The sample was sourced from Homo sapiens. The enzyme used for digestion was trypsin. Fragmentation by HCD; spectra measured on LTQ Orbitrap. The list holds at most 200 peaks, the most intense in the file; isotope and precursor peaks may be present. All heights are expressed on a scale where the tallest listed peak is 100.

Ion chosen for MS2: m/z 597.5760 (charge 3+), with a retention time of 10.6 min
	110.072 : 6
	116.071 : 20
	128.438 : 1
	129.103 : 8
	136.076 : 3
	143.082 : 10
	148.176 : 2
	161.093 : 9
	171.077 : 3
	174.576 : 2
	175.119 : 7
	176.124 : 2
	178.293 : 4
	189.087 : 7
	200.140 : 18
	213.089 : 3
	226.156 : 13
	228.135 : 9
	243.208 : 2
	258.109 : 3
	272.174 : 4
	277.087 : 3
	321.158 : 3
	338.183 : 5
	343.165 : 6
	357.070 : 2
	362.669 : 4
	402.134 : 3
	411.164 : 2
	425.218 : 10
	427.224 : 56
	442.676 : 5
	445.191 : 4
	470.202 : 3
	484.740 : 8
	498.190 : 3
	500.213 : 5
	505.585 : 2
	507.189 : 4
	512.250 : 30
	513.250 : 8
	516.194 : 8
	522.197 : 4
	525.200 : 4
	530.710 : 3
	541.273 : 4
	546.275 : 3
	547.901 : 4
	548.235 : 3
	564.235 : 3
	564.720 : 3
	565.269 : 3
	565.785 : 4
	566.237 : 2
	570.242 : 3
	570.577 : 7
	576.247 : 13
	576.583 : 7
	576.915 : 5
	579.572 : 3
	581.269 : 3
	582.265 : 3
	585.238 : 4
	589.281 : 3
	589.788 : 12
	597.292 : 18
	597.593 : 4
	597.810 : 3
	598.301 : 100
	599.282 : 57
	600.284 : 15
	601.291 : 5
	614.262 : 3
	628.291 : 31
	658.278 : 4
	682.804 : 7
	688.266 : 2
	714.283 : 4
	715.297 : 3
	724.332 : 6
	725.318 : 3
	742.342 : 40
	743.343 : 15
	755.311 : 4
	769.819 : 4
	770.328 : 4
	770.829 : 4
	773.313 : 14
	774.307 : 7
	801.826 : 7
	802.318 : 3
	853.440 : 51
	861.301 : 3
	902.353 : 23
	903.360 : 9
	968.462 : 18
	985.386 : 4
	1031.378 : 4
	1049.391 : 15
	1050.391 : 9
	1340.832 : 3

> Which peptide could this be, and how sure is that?
STSSHGTDEM[+15.9949]E[+14.0157]SSSYR [fairly high, 90%]

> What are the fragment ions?
599.282 -> y5+, 742.342 -> y6+, 512.250 -> y4+, 902.353 -> b9+, 743.343 -> y6+ M+1, 600.284 -> y5+ M+1, 1049.391 -> b10+, 773.313 -> b8+, 576.247 -> precursor-CH4SO+++, 425.218 -> y3+, 161.093 -> a2+, 903.360 -> b9+ M+1, 1050.391 -> b10+ M+1, 513.250 -> y4+ M+1, 516.194 -> b10-H2O++, 189.087 -> b2+, 801.826 -> y14++, 175.119 -> y1+, 576.583 -> precursor-CH4SO+++ M+1, 724.332 -> y6-H2O+, 110.072 -> imm. H, 500.213 -> b5+, 576.915 -> precursor-CH4SO+++ M+2, 601.291 -> y5+ M+2, 442.676 -> b9-H2O++, 338.183 -> y2+, 362.669 -> y6-H2O++, 985.386 -> b10-CH4SO+, 1031.378 -> b10-H2O+, 658.278 -> b7+, 525.200 -> b10++, 445.191 -> y7++, 725.318 -> y6-NH3+, 581.269 -> y5-H2O+, 171.077 -> b2-H2O+, 258.109 -> b3-H2O+, 136.076 -> imm. Y, 277.087 -> int(EM[+15.9949]), 321.158 -> y2-NH3+, 411.164 -> int(HGTD)